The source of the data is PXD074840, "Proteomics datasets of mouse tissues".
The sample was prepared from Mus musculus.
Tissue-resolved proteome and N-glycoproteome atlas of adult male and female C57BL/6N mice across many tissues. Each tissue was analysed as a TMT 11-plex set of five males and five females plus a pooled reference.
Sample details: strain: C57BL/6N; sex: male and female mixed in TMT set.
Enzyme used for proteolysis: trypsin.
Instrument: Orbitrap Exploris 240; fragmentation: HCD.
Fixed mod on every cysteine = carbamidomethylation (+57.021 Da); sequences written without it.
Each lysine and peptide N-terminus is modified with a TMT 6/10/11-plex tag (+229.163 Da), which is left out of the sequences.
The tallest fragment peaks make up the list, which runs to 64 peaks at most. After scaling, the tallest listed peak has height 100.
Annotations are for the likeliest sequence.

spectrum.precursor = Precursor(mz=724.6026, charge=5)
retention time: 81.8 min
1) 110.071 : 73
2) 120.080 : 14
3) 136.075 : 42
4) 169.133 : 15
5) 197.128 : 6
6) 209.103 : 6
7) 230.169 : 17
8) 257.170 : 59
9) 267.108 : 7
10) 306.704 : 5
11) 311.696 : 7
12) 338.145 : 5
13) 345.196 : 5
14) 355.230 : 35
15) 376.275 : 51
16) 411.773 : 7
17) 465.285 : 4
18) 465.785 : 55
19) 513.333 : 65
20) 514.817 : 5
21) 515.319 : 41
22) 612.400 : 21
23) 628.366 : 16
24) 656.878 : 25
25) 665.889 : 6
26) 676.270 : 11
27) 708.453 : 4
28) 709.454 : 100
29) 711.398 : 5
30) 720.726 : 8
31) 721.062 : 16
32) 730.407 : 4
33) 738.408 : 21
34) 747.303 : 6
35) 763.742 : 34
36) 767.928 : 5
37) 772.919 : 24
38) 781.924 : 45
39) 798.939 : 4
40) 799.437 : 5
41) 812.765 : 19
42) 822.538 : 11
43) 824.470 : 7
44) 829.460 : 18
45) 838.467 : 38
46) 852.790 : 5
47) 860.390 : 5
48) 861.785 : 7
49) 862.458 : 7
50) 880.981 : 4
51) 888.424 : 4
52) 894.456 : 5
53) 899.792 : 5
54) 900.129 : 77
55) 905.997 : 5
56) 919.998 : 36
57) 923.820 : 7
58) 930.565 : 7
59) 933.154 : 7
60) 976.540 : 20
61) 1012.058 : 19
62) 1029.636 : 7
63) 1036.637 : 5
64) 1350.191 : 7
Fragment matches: imm. H 110.071 | imm. F 120.080 | imm. Y 136.075 | internal VP-CO 169.133 | internal VP 197.128 | internal AH 209.103 | intact tag 230.169 | y2++ 257.170 | internal HE 267.108 | y3++ 306.704 | internal AHE 338.145 | b1+ 345.196 | y4++ 355.230 | y1+ 376.275 | y5++ 411.773 | b4++ 465.785 | y2+ 513.333 | b5++ 515.319 | y3+ 612.400 | b7++ 628.366 | b8++ 656.878 | y9++ 665.889 | y4+ 709.454 | b15+++ 720.726 | b15+++ iso1 721.062 | y10++ 730.407 | b9++ 738.408 | b16+++ 763.742 | b10-H2O++ 772.919 | b10++ 781.924 | y11++ 798.939 | y11++ iso1 799.437 | b17+++ 812.765 | y5+ 822.538 | b11-H2O++ 829.460 | b11++ 838.467 | b18+++ 861.785 | b19+++ 900.129 | b12++ 919.998 | b4+ 930.565 | b20+++ 933.154 | b13++ 976.540 | b14++ 1012.058 | b5+ 1029.636 | y7+ 1036.637
Peptide call: DLKDVPEGYSLYLAHEFFDVLPVHK
Confidence in the match: 0.99
Could also be: -
PTMs: only the fixed ones | Precursor mass error: +0.7 ppm | Intensity explained: 91% | Backbone bonds with an ion: 21 of 24 | Protein match: Protein arginine methyltransferase NDUFAF7, mitochondrial (Ndufaf7, Q9CWG8) | Protein positions: 196-220 | Species: Mus musculus | Order taken from the database: L2-D4, P6-E7